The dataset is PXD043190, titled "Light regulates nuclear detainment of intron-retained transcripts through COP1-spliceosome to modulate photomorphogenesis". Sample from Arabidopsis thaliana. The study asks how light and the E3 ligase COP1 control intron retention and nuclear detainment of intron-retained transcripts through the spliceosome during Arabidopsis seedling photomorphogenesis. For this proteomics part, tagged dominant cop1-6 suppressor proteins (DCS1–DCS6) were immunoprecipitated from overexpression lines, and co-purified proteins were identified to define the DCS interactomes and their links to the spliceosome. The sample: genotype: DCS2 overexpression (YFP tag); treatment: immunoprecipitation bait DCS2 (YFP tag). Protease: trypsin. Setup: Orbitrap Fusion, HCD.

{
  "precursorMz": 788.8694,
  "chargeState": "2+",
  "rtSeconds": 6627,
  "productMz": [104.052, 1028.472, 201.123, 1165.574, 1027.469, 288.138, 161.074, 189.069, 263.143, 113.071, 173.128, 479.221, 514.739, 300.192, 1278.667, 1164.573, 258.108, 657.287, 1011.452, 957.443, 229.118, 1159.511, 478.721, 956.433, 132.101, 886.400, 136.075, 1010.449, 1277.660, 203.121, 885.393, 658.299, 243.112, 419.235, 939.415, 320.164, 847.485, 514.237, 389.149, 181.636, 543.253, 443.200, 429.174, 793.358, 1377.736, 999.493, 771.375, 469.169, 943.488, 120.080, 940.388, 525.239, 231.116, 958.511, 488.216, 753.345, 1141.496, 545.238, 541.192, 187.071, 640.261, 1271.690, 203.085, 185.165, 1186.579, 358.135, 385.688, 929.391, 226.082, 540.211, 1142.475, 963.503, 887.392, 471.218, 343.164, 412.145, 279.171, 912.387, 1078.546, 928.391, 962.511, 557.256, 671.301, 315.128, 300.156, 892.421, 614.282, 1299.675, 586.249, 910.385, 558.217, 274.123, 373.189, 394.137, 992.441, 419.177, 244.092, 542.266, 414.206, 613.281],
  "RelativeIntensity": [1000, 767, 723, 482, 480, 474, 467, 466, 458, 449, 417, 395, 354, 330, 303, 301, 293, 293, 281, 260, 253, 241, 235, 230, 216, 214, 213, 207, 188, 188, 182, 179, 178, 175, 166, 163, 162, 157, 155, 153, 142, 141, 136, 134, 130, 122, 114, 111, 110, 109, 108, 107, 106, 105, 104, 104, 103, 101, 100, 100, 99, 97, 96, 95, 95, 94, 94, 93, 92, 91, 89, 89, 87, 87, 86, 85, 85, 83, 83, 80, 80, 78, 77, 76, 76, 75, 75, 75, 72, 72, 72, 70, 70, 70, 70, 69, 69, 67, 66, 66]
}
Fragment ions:
104.052 imm M
132.101 y1
201.123 a2
229.118 b2
258.108 int DAA
263.143 y2
274.123 int AAM
288.138 int MVG
300.156 int DAI
315.128 int QDA
320.164 y3
343.164 b3
358.135 int NQD
373.189 int AAMV
389.149 int DAAM
419.177 int MVGM
419.235 y4
429.174 int NQDA
471.218 b4
586.249 b5
640.261 b6-NH3
657.287 b6
753.345 b7-NH3
885.393 b8
939.415 b9-NH3
956.433 b9
957.443 b9 M+1
1010.449 b10-NH3
1027.469 b10
1141.496 b11-NH3
Candidate: VENQDAIDAAMVGML (prob. 99%)
Calculated mass: 1575.7273 Da; Bond coverage: 12 of 14; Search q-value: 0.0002; Precursor neutral mass: 1575.724 Da; Termini: one end was not made by the enzyme